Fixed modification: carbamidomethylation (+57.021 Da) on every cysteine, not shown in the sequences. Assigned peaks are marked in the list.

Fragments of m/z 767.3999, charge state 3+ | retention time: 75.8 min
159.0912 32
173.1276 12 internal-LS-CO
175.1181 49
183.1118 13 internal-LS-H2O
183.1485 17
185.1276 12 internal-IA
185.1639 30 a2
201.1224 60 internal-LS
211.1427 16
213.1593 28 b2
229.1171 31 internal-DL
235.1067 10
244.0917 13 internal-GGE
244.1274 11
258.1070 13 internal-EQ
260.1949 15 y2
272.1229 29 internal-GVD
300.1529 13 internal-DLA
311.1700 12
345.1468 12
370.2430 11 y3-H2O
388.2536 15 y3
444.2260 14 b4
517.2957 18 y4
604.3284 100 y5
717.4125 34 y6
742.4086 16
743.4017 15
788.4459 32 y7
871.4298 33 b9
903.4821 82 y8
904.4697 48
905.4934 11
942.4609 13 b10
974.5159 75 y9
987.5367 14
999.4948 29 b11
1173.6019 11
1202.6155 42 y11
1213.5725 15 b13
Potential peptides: {"IVACIAGGEAGVDLADALSEQLK": "99%"}
Mods: only the fixed ones | Calculated monoisotopic mass: 2299.1730 Da | Protein: ATP-grasp domain-containing protein (PHATRDRAFT_37283, B7G2N1) | Protein positions: 659-681 | Protein's organism: Phaeodactylum tricornutum

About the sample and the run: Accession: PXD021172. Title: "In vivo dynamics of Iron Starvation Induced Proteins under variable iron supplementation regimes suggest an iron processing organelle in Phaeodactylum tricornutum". The biological material was derived from Phaeodactylum tricornutum. Sample details: material: cells. Enzyme: trypsin. Mass spectrometer used: Q Exactive Plus.